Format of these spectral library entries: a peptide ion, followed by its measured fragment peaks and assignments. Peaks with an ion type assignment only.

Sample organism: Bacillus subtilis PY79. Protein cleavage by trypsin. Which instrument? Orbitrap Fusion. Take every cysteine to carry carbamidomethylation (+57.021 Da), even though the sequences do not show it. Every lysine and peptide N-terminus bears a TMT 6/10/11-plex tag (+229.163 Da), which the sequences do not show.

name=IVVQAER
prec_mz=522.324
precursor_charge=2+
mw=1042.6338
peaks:
101.071; 2.1 imm Q | 102.055; 1.3 imm E | 112.087; 1.3 imm R-NH3 | 158.093; 3.9 y1-NH3 | 175.119; 20.5 y1
230.171; 20.2 intact tag | 287.136; 2.7 y2-NH3 | 304.162; 1.2 y2 | 315.260; 8.8 a1 | 327.203; 2.1 internal VVQ
343.255; 12.8 b1 | 358.173; 3.3 y3-NH3 | 375.200; 2.2 y3 | 414.329; 1.7 a2 | 442.324; 20.0 b2
486.232; 2.2 y4-NH3 | 503.259; 2.7 y4 | 513.398; 1.8 a3 | 541.393; 19.4 b3 | 585.301; 1.0 y5-NH3
602.328; 6.4 y5 | 641.456; 2.9 a4 | 669.452; 20.3 b4 | 701.396; 17.5 y6 | 712.495; 1.2 a5
723.462; 1.4 b5-NH3 | 740.489; 9.3 b5 | 841.536; 1.9 a6 | 869.524; 4.5 b6 | 1043.644; 100.0 parent
Posterior probability: 0.99

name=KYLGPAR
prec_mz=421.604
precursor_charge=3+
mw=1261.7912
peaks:
136.076; 8.4 imm Y | 158.093; 9.1 y1-NH3 | 175.120; 40.7 y1 | 230.171; 100.0 intact tag | 326.183; 8.7 y3-NH3
383.205; 14.2 y4-NH3 | 400.232; 17.8 y4 | 513.317; 10.3 y5 | 559.435; 20.8 a1 | 587.430; 19.0 b1
676.380; 22.1 y6 | 722.499; 29.4 a2 | 750.494; 25.2 b2 | 835.583; 20.2 a3 | 863.578; 28.1 b3
920.602; 61.7 b4 | 1262.802; 30.0 parent
Posterior probability: 0.99

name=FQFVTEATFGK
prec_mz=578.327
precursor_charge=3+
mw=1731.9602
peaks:
102.055; 7.9 imm E | 120.081; 57.1 imm F | 173.092; 3.1 internal AT | 203.103; 3.3 internal TE-CO | 230.171; 40.8 intact tag
231.098; 8.9 internal TE | 376.277; 43.0 y1 | 377.240; 13.0 b1 | 433.298; 100.0 y2 | 477.303; 4.1 a2
505.299; 71.8 b2 | 580.368; 52.9 y3 | 624.373; 18.3 a3 | 635.339; 3.6 b3-NH3 | 652.368; 99.0 b3
681.416; 29.5 y4 | 723.441; 17.0 a4 | 734.442; 10.3 y5-H2O | 751.437; 61.7 b4 | 834.475; 51.8 b5-H2O
852.486; 48.3 b5 | 863.488; 4.9 y6-H2O | 953.533; 6.0 a6 | 963.525; 9.0 b6-H2O | 981.528; 32.6 b6
1052.565; 9.4 b7 | 1135.603; 11.0 b8-H2O
Posterior probability: 0.99

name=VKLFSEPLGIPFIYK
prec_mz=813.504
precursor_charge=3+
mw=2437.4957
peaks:
120.081; 23.2 imm F | 230.171; 66.9 intact tag | 268.167; 12.3 internal PLG | 376.277; 33.8 y1 | 473.830; 12.6 b4^2
539.342; 47.4 y2 | 652.426; 31.0 y3 | 686.500; 12.4 b2 | 715.448; 25.1 b9^2 | 799.495; 20.7 y4
896.548; 71.2 y5 | 1033.685; 25.6 b5 | 1134.732; 46.8 a6 | 1162.727; 100.0 b6 | 1259.777; 65.5 b7
1344.872; 19.4 a8 | 1372.860; 31.0 b8 | 1429.883; 12.2 b9
Posterior probability: 0.99

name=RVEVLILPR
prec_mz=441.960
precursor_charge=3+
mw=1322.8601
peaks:
102.055; 3.8 imm E | 112.087; 3.6 imm R-NH3 | 158.093; 6.1 y1-NH3 | 175.119; 20.7 y1 | 199.181; 5.6 internal LI-CO
213.160; 3.4 internal VL | 227.176; 4.1 internal LI | 230.171; 13.1 intact tag | 255.146; 33.9 y2-NH3 | 272.173; 20.7 y2
368.230; 5.6 y3-NH3 | 385.257; 21.0 y3 | 386.271; 12.6 b1 | 457.345; 6.7 a2 | 468.315; 20.0 b2-NH3
498.342; 44.5 y4 | 586.390; 31.7 a3 | 597.358; 47.8 b3-NH3 | 611.426; 34.6 y5 | 614.385; 56.8 b3
685.458; 22.3 a4 | 696.427; 23.4 b4-NH3 | 710.495; 16.1 y6 | 713.454; 32.0 b4 | 798.543; 45.5 a5
809.511; 10.1 b5-NH3 | 826.538; 93.4 b5 | 839.538; 8.1 y7 | 911.628; 27.9 a6 | 938.608; 7.6 y8
939.620; 48.0 b6 | 1024.711; 5.0 a7 | 1052.706; 10.7 b7 | 1323.871; 100.0 parent
Posterior probability: 0.99